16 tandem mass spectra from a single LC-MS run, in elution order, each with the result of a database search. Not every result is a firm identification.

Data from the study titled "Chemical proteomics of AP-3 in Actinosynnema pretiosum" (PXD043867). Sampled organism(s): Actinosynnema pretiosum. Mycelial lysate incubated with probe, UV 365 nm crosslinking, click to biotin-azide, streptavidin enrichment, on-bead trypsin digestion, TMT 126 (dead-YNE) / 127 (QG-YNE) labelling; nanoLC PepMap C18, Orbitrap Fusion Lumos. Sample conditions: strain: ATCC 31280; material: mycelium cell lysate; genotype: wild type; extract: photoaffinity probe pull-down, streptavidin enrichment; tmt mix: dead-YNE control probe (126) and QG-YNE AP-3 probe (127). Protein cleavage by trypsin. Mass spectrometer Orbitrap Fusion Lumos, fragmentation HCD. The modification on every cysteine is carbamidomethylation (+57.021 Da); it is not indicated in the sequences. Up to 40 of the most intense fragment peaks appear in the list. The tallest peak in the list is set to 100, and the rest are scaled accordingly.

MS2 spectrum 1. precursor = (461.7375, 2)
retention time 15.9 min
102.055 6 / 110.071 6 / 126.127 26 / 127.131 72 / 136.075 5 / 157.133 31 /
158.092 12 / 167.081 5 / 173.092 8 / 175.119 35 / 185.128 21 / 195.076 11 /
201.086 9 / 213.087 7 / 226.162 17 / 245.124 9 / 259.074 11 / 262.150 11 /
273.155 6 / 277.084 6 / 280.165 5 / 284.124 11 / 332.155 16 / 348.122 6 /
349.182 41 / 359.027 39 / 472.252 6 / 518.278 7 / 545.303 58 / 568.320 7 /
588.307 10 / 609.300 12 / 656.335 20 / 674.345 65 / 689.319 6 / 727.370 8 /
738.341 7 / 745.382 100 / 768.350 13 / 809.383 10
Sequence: IAEM[Oxidation]ISSR 0.95
Calculated mass: 921.4590 Da | Error: +1.6 ppm | Share of listed intensity explained: 58% | Observed mass: 921.460 Da
Assignments: [(102.055, "imm E"), (157.133, "a2"), (158.092, "y1-NH3"), (175.119, "y1"), (185.128, "b2"), (245.124, "y2-NH3"), (262.150, "y2"), (332.155, "y3-NH3"), (348.122, "AEM[Oxidation] internal"), (349.182, "y3"), (545.303, "y5-CH4SO"), (609.300, "y5"), (674.345, "y6-CH4SO"), (738.341, "y6"), (745.382, "y7-CH4SO"), (809.383, "y7")]

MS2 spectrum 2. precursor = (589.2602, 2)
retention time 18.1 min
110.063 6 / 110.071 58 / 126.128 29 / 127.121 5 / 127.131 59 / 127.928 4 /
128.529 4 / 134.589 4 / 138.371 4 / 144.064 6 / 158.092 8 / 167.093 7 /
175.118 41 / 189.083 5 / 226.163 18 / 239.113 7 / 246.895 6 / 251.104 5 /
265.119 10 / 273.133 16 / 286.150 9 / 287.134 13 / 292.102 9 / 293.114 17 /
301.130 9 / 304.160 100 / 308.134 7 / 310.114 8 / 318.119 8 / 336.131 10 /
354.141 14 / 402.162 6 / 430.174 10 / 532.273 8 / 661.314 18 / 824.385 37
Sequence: DTHYEIDER 0.95
Calculated mass: 1176.5047 Da | Error: +0.9 ppm | Share of listed intensity explained: 68% | Observed mass: 1176.506 Da
Assignments: [(110.071, "imm H"), (158.092, "y1-NH3"), (175.118, "y1"), (189.083, "a2"), (239.113, "TH internal"), (265.119, "YE-CO internal"), (273.133, "HY-CO internal"), (286.150, "y2-H2O"), (287.134, "y2-NH3"), (293.114, "YE internal"), (301.130, "HY internal"), (304.160, "y2"), (336.131, "b3-H2O"), (354.141, "b3"), (402.162, "y3-NH3"), (430.174, "HYE internal"), (532.273, "y4"), (661.314, "y5"), (824.385, "y6")]

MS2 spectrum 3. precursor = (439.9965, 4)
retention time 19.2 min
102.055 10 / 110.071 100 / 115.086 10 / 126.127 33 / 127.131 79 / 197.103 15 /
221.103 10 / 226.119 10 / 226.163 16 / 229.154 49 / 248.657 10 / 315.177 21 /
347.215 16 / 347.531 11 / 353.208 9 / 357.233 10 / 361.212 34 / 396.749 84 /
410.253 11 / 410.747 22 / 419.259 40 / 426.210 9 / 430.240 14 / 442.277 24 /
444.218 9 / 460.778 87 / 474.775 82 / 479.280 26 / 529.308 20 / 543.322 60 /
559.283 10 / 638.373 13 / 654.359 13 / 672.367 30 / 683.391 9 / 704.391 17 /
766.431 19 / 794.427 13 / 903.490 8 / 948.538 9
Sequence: no peptide assigned
Observed mass: 1755.957 Da

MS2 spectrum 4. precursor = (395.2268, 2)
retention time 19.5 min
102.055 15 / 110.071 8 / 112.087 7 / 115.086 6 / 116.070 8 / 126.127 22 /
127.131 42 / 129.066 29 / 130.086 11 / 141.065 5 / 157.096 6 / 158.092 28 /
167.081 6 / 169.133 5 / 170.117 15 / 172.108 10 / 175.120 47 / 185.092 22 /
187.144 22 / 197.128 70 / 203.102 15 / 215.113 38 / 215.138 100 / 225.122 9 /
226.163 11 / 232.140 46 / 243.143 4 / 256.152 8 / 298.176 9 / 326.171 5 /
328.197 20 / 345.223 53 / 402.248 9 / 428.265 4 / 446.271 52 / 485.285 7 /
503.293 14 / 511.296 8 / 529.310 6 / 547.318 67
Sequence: EITTLGR 0.90
Calculated mass: 788.4392 Da | Error: -0.2 ppm | Share of listed intensity explained: 61% | Observed mass: 788.439 Da
Assignments: [(102.055, "a1"), (112.087, "imm R-NH3"), (158.092, "y1-NH3"), (175.120, "y1"), (185.092, "TT-H2O internal"), (203.102, "TT internal"), (215.113, "y2-NH3"), (215.138, "a2"), (225.122, "b2-H2O"), (232.140, "y2"), (326.171, "b3-H2O"), (328.197, "y3-NH3"), (345.223, "y3"), (428.265, "y4-H2O"), (446.271, "y4"), (529.310, "y5-H2O"), (547.318, "y5")]

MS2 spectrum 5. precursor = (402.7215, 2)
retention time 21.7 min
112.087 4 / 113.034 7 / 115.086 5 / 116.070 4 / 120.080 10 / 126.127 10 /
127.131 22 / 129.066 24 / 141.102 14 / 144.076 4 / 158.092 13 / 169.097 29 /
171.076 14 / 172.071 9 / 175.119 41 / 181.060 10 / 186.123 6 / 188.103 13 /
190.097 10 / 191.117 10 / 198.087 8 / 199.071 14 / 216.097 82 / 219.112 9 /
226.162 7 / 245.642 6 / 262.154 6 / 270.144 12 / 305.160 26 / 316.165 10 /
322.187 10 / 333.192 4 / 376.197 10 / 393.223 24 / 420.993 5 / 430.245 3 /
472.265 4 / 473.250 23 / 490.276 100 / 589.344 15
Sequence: TNVPAFR 0.99
Calculated mass: 803.4290 Da | Error: -0.7 ppm | Share of listed intensity explained: 75% | Observed mass: 803.428 Da
Assignments: [(112.087, "imm R-NH3"), (120.080, "imm F"), (141.102, "PA-CO internal"), (158.092, "y1-NH3"), (169.097, "PA internal"), (175.119, "y1"), (188.103, "a2"), (191.117, "AF-CO internal"), (198.087, "b2-H2O"), (199.071, "b2-NH3"), (216.097, "b2"), (219.112, "AF internal"), (245.642, "y4(2+)"), (305.160, "y2-NH3"), (316.165, "PAF internal"), (322.187, "y2"), (376.197, "y3-NH3"), (393.223, "y3"), (472.265, "y4-H2O"), (473.250, "y4-NH3"), (490.276, "y4"), (589.344, "y5")]

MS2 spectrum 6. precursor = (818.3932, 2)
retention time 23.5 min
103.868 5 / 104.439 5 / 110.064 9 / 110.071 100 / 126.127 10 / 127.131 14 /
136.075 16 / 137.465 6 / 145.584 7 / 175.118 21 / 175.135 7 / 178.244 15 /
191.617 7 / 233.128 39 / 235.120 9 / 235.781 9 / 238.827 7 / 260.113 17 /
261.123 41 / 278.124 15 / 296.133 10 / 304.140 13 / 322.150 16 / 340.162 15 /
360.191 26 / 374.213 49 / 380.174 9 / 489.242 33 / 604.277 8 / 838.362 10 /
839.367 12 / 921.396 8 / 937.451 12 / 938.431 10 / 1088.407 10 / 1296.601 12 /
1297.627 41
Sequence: TTHPYVVAYDDAQR 0.90
Calculated mass: 1634.7689 Da | Error: +1.8 ppm | Share of listed intensity explained: 62% | Observed mass: 1634.772 Da
Assignments: [(110.071, "imm H"), (136.075, "imm Y"), (175.118, "y1"), (233.128, "PY-CO internal"), (235.120, "HP internal"), (261.123, "PY internal"), (322.150, "b3-H2O"), (340.162, "b3"), (360.191, "PYV internal"), (374.213, "y3"), (489.242, "y4"), (604.277, "y5"), (838.362, "y7"), (937.451, "y8"), (1296.601, "y11")]

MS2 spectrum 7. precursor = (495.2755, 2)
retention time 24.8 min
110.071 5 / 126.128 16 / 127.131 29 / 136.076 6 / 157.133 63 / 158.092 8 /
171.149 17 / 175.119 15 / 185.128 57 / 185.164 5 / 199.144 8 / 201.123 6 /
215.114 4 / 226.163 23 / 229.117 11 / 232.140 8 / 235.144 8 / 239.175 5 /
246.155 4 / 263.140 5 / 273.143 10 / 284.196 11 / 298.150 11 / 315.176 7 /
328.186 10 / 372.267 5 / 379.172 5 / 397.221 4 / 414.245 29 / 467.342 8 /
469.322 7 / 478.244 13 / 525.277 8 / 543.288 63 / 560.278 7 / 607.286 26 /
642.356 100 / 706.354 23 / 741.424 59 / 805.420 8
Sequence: ALVVEVM[Oxidation]GR 0.99
Calculated mass: 988.5376 Da | Error: -1.1 ppm | Share of listed intensity explained: 71% | Observed mass: 988.536 Da
Assignments: [(157.133, "a2"), (158.092, "y1-NH3"), (175.119, "y1"), (185.128, "b2"), (215.114, "y2-NH3"), (232.140, "y2"), (284.196, "b3"), (315.176, "y3-CH4SO"), (328.186, "VVE internal"), (379.172, "y3"), (414.245, "y4-CH4SO"), (478.244, "y4"), (543.288, "y5-CH4SO"), (607.286, "y5"), (642.356, "y6-CH4SO"), (706.354, "y6"), (741.424, "y7-CH4SO"), (805.420, "y7")]

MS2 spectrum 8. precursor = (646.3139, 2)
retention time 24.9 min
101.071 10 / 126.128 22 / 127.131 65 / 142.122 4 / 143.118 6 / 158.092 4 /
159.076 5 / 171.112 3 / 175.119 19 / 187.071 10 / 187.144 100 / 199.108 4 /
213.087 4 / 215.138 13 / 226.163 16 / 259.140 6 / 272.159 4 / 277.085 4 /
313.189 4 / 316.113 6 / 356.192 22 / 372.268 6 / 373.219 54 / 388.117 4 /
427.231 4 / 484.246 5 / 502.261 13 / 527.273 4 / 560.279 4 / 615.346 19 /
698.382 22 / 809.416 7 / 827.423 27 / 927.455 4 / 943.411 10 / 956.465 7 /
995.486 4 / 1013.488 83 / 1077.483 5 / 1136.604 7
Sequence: TLGEEM[Oxidation]LEPTR 0.99
Calculated mass: 1290.6126 Da | Error: +0.5 ppm | Share of listed intensity explained: 71% | Observed mass: 1290.613 Da
Assignments: [(143.118, "LG-CO internal"), (158.092, "y1-NH3"), (159.076, "GE-CO internal"), (171.112, "LG internal"), (175.119, "y1"), (187.071, "GE internal"), (187.144, "a2"), (199.108, "PT internal"), (215.138, "b2"), (259.140, "y2-NH3"), (272.159, "b3"), (277.085, "EM[Oxidation] internal"), (316.113, "GEE internal"), (356.192, "y3-NH3"), (373.219, "y3"), (484.246, "y4-H2O"), (502.261, "y4"), (615.346, "y5"), (698.382, "y6-CH4SO"), (827.423, "y7-CH4SO"), (956.465, "y8-CH4SO"), (1013.488, "y9-CH4SO"), (1077.483, "y9")]

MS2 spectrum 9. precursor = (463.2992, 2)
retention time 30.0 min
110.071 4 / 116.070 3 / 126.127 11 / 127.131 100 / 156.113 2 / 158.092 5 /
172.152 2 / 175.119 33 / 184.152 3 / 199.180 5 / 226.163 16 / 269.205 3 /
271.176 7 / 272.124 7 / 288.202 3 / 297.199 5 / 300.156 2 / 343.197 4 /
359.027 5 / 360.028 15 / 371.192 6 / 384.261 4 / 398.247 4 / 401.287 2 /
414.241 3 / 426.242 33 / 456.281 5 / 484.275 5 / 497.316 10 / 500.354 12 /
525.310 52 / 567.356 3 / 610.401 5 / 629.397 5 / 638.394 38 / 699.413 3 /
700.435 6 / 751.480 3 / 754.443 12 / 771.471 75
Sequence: unidentified
Observed mass: 924.584 Da

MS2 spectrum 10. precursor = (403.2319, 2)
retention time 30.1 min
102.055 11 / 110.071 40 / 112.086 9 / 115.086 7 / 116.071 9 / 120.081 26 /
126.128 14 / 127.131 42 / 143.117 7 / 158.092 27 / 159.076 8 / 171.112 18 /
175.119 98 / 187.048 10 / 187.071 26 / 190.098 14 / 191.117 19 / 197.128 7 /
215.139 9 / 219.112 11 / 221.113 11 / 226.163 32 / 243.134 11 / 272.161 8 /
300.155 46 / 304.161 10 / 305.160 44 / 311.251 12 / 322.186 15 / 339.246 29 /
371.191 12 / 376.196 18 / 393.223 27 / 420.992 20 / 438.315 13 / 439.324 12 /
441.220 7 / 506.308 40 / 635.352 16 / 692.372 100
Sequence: IGELAFR 0.95
Calculated mass: 804.4494 Da | Error: -0.2 ppm | Share of listed intensity explained: 68% | Observed mass: 804.449 Da
Assignments: [(102.055, "imm E"), (112.086, "imm R-NH3"), (120.081, "imm F"), (143.117, "a2"), (158.092, "y1-NH3"), (159.076, "GE-CO internal"), (171.112, "b2"), (175.119, "y1"), (187.071, "GE internal"), (191.117, "AF-CO internal"), (215.139, "EL-CO internal"), (219.112, "AF internal"), (243.134, "EL internal"), (272.161, "a3"), (300.155, "b3"), (305.160, "y2-NH3"), (322.186, "y2"), (371.191, "GELA internal"), (376.196, "y3-NH3"), (393.223, "y3"), (506.308, "y4"), (635.352, "y5"), (692.372, "y6")]

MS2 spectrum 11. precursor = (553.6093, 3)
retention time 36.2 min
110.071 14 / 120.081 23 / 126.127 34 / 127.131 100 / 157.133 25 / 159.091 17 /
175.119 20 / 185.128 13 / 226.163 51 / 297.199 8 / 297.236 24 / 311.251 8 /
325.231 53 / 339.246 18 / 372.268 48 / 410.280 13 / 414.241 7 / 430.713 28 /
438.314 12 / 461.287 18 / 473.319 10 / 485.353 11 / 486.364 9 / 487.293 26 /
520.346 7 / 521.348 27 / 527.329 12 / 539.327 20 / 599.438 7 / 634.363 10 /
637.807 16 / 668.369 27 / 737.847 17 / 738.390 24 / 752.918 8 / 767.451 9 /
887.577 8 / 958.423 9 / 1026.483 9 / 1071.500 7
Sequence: ALAEWLDGRDEVER 0.90
Calculated mass: 1657.8060 Da | Error: +0.0 ppm | Share of listed intensity explained: 19% | Observed mass: 1657.806 Da
Assignments: [(157.133, "a2"), (159.091, "imm W"), (175.119, "y1"), (185.128, "b2"), (430.713, "y7(2+)"), (637.807, "y10(2+)"), (737.847, "y12(2+)"), (958.423, "y8-NH3"), (1071.500, "y9-NH3")]

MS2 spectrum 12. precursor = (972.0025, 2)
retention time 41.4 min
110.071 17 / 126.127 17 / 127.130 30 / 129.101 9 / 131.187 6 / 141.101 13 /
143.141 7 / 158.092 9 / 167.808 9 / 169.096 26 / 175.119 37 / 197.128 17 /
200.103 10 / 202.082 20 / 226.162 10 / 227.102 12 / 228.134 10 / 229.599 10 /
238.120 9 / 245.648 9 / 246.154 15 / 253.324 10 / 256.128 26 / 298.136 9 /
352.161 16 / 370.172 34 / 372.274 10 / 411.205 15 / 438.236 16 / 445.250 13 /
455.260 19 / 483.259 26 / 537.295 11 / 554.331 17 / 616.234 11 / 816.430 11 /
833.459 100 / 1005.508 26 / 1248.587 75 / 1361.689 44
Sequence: VPASNLIGGEGDGFAIAQAR 0.90
Calculated mass: 1941.9908 Da | Error: -0.2 ppm | Share of listed intensity explained: 61% | Observed mass: 1941.990 Da
Assignments: [(141.101, "PA-CO internal"), (158.092, "y1-NH3"), (169.096, "PA internal"), (175.119, "y1"), (197.128, "b2"), (200.103, "AQ internal"), (202.082, "SN internal"), (228.134, "NL internal"), (246.154, "y2"), (256.128, "PAS internal"), (370.172, "PASN internal"), (445.250, "y4"), (816.430, "y8-NH3"), (833.459, "y8"), (1005.508, "y10"), (1248.587, "y13"), (1361.689, "y14")]

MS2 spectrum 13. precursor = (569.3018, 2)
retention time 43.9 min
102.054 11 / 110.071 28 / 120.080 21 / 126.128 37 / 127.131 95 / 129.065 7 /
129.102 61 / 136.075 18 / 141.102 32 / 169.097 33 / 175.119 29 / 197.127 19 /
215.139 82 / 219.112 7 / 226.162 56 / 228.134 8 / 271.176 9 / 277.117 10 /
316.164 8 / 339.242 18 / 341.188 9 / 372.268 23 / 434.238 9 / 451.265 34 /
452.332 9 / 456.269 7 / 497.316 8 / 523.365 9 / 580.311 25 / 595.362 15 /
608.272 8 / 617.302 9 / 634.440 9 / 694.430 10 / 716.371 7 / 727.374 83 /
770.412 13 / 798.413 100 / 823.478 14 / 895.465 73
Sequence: ELPAFEYLR 0.95
Calculated mass: 1136.5866 Da | Error: +2.1 ppm | Share of listed intensity explained: 56% | Observed mass: 1136.589 Da
Assignments: [(102.054, "a1"), (120.080, "imm F"), (136.075, "imm Y"), (141.102, "PA-CO internal"), (169.097, "PA internal"), (175.119, "y1"), (215.139, "a2"), (219.112, "AF internal"), (271.176, "y2-NH3"), (277.117, "FE internal"), (316.164, "PAF internal"), (434.238, "y3-NH3"), (451.265, "y3"), (580.311, "y4"), (608.272, "PAFEY internal"), (727.374, "y5"), (798.413, "y6"), (895.465, "y7")]

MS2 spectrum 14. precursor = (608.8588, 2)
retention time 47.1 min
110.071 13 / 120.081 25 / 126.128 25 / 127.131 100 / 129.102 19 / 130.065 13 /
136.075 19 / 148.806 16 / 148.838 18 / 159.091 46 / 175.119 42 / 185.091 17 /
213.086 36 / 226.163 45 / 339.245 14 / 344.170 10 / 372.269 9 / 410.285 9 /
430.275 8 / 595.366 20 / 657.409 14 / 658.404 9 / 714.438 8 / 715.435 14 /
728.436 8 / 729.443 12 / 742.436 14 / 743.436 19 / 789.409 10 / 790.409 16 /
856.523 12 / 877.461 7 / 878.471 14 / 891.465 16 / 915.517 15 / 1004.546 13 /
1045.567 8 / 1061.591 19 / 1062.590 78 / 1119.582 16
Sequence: unassigned
Observed mass: 1215.703 Da

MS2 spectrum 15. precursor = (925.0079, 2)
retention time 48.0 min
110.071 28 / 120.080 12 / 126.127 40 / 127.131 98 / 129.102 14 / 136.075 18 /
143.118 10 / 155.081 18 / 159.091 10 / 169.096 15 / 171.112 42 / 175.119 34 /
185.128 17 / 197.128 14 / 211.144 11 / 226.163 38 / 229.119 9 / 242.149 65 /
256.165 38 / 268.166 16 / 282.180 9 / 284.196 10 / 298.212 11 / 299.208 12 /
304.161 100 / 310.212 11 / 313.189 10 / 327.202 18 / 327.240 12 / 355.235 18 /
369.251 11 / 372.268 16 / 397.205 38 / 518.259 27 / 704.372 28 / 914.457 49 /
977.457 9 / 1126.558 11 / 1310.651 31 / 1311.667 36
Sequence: VAALLAPGLEPALDVDER 0.90
Calculated mass: 1847.9993 Da | Error: +1.1 ppm | Share of listed intensity explained: 50% | Observed mass: 1848.001 Da
Assignments: [(143.118, "a2"), (171.112, "b2"), (175.119, "y1"), (242.149, "b3"), (256.165, "AAL internal"), (268.166, "PGL internal"), (282.180, "LAP internal"), (298.212, "ALL internal"), (304.161, "y2"), (327.240, "a4"), (355.235, "b4"), (369.251, "AALL internal"), (397.205, "PGLE internal"), (518.259, "y4"), (914.457, "y8"), (1310.651, "y12")]

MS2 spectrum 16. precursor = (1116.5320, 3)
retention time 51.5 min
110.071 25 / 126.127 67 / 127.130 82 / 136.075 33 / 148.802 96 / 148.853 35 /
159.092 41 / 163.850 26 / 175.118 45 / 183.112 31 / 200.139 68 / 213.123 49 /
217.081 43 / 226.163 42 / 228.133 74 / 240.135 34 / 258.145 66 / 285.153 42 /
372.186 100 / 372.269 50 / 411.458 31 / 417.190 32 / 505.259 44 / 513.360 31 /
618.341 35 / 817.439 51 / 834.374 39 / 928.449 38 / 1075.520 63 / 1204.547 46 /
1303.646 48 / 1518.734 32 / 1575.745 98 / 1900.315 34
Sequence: SGLNISEISYGNWLTHGSQVEEEQALACVR 0.90
Calculated mass: 3346.5888 Da | Error: -4.4 ppm | Share of listed intensity explained: 63% | Observed mass: 3346.574 Da
Assignments: [(110.071, "imm H"), (136.075, "imm Y"), (159.092, "imm W"), (175.118, "y1"), (200.139, "LN-CO internal"), (217.081, "SE internal"), (228.133, "LN internal"), (240.135, "b3-H2O"), (258.145, "b3"), (285.153, "GLN internal"), (372.186, "b4"), (417.190, "y3-NH3"), (505.259, "y4"), (618.341, "y5"), (817.439, "y7"), (928.449, "y8-H2O"), (1075.520, "y9"), (1204.547, "y10"), (1303.646, "y11"), (1518.734, "y13"), (1575.745, "y14")]